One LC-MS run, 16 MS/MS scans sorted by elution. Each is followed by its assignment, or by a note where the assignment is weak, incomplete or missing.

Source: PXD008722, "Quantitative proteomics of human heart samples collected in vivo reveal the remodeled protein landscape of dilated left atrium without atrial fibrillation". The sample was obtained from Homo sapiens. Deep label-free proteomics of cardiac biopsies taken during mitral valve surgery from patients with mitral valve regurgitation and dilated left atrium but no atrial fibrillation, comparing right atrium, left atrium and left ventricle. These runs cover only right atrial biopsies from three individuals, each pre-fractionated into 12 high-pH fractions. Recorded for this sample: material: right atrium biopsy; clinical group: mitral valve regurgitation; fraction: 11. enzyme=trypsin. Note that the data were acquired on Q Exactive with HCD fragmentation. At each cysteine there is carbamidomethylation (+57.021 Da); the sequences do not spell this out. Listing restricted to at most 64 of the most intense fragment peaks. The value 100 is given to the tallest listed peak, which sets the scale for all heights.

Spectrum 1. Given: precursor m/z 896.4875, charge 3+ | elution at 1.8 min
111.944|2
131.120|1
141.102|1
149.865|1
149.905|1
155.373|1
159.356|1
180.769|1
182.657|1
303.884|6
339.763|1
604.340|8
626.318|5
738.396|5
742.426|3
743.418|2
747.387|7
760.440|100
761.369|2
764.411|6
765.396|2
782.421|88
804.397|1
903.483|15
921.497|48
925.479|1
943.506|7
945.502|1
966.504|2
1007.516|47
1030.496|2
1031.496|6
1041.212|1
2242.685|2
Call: no peptide assigned

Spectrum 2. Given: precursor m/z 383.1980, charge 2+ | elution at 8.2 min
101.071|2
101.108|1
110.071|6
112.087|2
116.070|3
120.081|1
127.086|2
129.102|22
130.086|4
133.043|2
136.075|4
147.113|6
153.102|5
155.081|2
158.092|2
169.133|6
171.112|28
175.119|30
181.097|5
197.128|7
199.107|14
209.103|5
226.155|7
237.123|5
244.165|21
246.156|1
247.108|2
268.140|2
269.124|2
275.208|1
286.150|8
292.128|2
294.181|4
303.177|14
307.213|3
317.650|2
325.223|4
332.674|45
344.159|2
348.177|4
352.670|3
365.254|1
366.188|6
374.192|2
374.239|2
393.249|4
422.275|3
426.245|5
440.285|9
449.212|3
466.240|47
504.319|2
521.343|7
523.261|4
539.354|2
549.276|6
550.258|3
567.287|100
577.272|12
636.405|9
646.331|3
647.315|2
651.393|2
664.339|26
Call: none found
Seems to contain ions of: KPVPVPK [z=2] - 147.113 = y1, 226.155 = b2, 244.165 = y2, 325.223 = b3, 422.275 = b4, 440.285 = y4, 521.343 = b5, 539.354 = y5, 636.405 = y6

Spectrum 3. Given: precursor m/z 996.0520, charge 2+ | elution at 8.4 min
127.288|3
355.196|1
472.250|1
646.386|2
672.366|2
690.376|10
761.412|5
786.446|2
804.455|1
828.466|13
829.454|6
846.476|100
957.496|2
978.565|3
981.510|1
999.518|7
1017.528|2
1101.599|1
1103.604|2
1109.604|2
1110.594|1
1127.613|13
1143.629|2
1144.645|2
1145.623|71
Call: none found

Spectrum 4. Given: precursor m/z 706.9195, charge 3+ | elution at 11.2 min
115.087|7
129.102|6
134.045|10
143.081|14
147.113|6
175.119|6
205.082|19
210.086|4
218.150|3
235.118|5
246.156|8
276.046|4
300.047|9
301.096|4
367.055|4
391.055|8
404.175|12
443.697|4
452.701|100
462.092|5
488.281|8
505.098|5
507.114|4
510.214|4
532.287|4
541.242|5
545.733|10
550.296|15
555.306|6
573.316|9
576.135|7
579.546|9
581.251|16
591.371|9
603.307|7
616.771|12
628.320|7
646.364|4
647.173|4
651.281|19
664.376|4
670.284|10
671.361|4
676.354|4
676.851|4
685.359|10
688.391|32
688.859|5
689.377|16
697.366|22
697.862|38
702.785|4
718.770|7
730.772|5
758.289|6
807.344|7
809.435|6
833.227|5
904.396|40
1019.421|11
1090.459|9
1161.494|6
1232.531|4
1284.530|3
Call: unassigned

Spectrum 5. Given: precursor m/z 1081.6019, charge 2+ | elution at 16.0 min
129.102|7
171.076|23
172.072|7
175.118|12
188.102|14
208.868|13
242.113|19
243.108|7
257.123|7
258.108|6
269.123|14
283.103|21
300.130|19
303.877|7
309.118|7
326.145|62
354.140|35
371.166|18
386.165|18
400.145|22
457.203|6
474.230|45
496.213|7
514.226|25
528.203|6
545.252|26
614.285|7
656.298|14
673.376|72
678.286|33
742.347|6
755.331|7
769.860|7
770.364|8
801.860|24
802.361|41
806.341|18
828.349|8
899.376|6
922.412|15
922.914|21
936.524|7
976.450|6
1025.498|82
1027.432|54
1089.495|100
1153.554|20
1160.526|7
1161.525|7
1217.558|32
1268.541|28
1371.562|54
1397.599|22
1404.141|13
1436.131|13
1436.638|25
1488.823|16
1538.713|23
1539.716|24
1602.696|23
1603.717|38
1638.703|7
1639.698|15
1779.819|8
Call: unknown

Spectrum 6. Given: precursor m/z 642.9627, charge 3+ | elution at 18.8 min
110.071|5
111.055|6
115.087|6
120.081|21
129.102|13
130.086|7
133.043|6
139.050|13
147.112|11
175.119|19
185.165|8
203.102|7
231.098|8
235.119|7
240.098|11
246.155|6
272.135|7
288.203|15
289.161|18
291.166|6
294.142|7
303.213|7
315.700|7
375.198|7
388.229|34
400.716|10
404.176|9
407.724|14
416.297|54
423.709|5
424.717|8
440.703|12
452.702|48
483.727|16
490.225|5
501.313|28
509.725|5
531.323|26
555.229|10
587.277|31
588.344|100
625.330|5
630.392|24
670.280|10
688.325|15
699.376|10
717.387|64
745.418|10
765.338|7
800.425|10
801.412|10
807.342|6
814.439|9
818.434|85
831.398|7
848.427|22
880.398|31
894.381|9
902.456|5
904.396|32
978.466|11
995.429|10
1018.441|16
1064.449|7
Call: unidentified

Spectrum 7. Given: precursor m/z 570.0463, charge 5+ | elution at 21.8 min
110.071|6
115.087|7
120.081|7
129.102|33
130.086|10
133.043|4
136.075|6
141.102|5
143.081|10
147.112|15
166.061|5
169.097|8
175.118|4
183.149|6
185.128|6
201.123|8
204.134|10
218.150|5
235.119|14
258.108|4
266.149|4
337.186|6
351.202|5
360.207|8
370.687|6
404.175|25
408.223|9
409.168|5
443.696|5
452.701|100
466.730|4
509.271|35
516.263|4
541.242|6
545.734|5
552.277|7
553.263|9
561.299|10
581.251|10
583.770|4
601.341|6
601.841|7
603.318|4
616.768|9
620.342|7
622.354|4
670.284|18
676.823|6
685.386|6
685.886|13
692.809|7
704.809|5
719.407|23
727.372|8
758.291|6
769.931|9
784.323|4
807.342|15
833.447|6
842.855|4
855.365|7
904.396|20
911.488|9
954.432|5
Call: unknown

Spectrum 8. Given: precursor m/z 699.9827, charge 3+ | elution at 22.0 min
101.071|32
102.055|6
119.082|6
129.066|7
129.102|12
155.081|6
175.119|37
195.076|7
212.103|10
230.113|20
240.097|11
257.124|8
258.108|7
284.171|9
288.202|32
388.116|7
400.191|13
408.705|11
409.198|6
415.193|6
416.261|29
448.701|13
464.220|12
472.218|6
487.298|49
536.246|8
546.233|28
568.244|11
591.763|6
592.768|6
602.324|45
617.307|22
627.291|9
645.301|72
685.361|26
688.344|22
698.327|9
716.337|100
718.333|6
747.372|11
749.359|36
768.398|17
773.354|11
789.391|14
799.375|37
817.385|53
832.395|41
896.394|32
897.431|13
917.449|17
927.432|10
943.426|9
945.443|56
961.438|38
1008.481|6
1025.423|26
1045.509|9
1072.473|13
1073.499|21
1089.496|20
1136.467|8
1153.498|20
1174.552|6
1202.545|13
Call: EREMVATQQEM(ox)M(ox)DAQLR
Probability: 99%
Explained peaks: 175.119 = y1, 288.202 = y2, 416.261 = y3, 487.298 = y4, 602.324 = y5, 749.359 = y6, 896.394 = y7, 448.701 = y7++, 1153.498 = y9, 415.193 = b3, 546.233 = b4, 645.301 = b5, 716.337 = b6, 817.385 = b7, 409.198 = b7++, 945.443 = b8, 1073.499 = b9, 1202.545 = b10, 685.361 = y6-CH4SO, 832.395 = y7-CH4SO, 961.438 = y8-CH4SO, 1089.496 = y9-CH4SO, 1136.467 = y9-NH3, 568.244 = y9-H2O++, 627.291 = b5-H2O, 698.327 = b6-H2O, 799.375 = b7-H2O, 400.191 = b7-H2O++, 927.432 = b8-H2O, 464.220 = b8-H2O++, 592.768 = b10-H2O++, 102.055 = a1, 617.307 = a5, 688.344 = a6, 789.391 = a7, 917.449 = a8, 1045.509 = a9, 1174.552 = a10, 212.103 = int TQ-H2O, 230.113 = int TQ, 240.097 = int QE-H2O, 257.124 = int QQ, 258.108 = int QE, 101.071 = imm Q

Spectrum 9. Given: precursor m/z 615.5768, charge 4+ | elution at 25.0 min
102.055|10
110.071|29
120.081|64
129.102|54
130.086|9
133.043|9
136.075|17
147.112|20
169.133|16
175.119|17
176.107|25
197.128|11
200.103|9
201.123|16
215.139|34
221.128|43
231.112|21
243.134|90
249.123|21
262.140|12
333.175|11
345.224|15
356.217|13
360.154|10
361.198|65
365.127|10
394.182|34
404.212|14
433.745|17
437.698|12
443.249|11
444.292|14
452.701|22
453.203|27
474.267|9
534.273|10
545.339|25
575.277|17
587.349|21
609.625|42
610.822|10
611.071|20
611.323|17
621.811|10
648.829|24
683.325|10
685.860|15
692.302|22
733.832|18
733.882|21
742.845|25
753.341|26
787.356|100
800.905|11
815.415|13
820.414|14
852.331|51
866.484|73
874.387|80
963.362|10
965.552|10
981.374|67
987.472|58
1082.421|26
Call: no reliable match
Seems to contain ions of: LEISPDSSPER [z=2] - 175.119 = y1, 243.134 = b2, 356.217 = b3, 443.249 = b4, 575.277 = y5, 787.356 = y7, 874.387 = y8, 987.472 = y9

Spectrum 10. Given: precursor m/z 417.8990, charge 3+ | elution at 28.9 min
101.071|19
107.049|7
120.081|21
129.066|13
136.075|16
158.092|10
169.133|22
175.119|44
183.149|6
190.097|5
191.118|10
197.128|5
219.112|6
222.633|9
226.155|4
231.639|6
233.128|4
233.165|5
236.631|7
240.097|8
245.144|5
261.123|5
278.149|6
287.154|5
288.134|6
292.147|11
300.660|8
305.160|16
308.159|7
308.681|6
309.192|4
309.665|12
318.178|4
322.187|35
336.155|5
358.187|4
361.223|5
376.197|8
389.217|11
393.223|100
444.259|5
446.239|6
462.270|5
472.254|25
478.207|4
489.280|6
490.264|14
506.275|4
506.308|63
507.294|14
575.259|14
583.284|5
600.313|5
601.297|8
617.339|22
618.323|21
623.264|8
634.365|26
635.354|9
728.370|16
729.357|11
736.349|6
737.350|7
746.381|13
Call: not identified

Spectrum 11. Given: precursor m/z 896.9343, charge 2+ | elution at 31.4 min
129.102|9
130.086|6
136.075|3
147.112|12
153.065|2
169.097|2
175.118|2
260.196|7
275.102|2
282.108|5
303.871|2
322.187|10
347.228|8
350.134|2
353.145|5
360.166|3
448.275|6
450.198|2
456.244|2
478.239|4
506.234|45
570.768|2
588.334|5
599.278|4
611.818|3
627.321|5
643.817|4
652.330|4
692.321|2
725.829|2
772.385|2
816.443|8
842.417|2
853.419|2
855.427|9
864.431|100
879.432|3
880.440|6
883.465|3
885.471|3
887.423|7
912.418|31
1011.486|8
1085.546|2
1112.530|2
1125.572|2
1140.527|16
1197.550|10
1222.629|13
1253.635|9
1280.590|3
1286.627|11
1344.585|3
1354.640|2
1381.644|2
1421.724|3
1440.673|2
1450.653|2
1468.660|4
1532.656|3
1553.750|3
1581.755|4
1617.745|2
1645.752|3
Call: unassigned

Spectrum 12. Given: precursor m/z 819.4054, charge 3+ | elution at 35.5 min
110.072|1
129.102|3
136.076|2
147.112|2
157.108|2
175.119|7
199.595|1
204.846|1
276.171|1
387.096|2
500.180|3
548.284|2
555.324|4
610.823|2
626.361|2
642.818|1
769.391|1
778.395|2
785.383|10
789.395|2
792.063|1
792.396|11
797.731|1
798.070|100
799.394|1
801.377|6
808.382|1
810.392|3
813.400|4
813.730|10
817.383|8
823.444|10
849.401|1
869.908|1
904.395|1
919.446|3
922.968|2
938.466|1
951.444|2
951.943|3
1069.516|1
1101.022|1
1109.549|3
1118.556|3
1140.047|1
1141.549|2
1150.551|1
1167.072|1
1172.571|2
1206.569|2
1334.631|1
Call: RVAVEAPM(ox)REEYADFKPFER
Probability: 90%
Explained peaks: 175.119 = y1, 548.284 = y4, 823.444 = y6, 938.466 = y7, 1172.571 = y9, 951.444 = y15++, 1101.022 = y18++, 1150.551 = y19++, 555.324 = b5, 626.361 = b6, 642.818 = b11++, 817.383 = b14++, 1141.549 = b19++, 157.108 = y1-H2O, 919.446 = y15-CH4SO++, 1118.556 = y19-CH4SO++, 808.382 = b14-H2O++, 798.070 = precursor-CH4SO+++, 813.400 = precursor-H2O+++, 813.730 = precursor-NH3+++, 136.076 = imm Y, 951.943 = y15++ isotope

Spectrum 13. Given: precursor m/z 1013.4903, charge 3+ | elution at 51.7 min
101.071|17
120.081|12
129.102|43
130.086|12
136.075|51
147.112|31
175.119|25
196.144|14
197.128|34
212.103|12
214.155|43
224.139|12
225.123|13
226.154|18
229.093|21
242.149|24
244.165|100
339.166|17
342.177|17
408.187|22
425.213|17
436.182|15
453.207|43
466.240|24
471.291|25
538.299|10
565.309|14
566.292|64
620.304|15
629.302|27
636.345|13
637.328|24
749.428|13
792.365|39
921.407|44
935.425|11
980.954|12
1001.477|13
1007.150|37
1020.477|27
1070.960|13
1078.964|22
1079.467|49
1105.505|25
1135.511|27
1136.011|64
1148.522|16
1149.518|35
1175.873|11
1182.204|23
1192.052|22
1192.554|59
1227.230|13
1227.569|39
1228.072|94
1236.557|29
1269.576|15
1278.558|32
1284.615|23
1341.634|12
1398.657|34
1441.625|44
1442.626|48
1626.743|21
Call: unassigned

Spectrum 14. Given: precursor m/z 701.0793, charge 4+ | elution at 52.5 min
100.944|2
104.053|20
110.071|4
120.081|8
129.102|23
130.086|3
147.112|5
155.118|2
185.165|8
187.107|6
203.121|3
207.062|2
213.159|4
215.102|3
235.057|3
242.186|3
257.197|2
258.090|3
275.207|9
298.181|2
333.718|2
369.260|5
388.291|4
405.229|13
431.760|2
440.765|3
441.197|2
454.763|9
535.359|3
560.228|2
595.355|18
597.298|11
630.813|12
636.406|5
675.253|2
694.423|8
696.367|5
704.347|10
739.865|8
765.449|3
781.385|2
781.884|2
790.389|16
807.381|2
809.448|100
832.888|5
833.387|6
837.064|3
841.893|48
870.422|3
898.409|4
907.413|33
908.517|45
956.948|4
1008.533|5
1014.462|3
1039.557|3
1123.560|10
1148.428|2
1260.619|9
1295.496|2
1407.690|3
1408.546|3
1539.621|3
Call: unidentified

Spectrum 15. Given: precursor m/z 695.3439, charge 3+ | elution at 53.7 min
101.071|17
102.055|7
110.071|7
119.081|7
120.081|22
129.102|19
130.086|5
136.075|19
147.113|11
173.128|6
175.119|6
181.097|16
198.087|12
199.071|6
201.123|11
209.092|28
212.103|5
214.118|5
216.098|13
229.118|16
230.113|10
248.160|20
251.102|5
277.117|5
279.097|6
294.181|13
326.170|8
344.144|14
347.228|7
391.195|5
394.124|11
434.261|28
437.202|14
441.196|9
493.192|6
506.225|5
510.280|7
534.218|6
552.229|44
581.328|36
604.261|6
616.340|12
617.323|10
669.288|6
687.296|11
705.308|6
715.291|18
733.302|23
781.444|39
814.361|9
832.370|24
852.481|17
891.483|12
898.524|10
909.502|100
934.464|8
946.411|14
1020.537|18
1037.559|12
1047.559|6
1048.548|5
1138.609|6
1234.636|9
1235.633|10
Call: unidentified

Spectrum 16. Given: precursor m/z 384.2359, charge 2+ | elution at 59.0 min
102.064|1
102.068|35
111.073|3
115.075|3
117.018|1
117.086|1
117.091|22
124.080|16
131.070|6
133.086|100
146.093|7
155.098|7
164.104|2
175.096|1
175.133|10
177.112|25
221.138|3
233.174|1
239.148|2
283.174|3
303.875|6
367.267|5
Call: no reliable match